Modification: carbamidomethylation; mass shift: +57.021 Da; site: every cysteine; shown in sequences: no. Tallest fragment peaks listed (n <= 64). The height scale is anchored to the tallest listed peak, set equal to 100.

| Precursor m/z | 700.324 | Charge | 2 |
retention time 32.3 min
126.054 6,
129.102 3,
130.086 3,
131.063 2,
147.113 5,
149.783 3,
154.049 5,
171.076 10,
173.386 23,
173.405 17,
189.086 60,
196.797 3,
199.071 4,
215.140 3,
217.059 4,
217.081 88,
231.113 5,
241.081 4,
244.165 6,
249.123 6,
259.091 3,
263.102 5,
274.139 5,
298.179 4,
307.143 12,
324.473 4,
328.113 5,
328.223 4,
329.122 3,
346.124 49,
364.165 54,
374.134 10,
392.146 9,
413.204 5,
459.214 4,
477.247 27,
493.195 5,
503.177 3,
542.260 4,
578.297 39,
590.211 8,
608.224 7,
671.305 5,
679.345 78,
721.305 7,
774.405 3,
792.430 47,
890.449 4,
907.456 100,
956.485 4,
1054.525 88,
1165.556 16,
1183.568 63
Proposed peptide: SEEFDLTTIGCK
Conf.: confident
Modifications: only the fixed ones | Bond coverage: 10 of 11 | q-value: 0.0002 | Measured neutral mass: 1398.633 Da
Explained peaks:
129.10	y1-H2O+
130.09	y1-NH3+
147.11	y1+
189.09	a2+
199.07	b2-H2O+
215.14	internal-LT
217.08	b2+
241.08	internal-EE-H2O
259.09	internal-EE
263.10	internal-FD
307.14	y2+
328.11	b3-H2O+
346.12	b3+
364.17	y3+
374.13	internal-EFD-H2O
392.15	internal-EFD
477.25	y4+
493.20	b4+
578.30	y5+
590.21	b5-H2O+
608.22	b5+
679.35	y6+
721.31	b6+
792.43	y7+
907.46	y8+
1054.53	y9+
1165.56	y10-H2O+
1183.57	y10+

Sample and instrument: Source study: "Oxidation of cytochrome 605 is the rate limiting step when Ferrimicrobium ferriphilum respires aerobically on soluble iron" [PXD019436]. Origin (species): Ferrimicrobium acidiphilum DSM 19497. The study asks which respiratory proteins let the acidophilic actinobacterium Ferrimicrobium acidiphilum oxidise extracellular ferrous iron, combining in situ absorbance kinetics on intact cells with genomic and proteomic analysis. For the proteome, a single cell pellet was digested and fractionated offline into 12 fractions, each analysed by LC-MS/MS. Conditions of this sample: run type: fraction series; strain: DSM 19497; material: cells; fraction: basic reverse phase fraction 07. enzyme=trypsin. Measured on Orbitrap Fusion (HCD).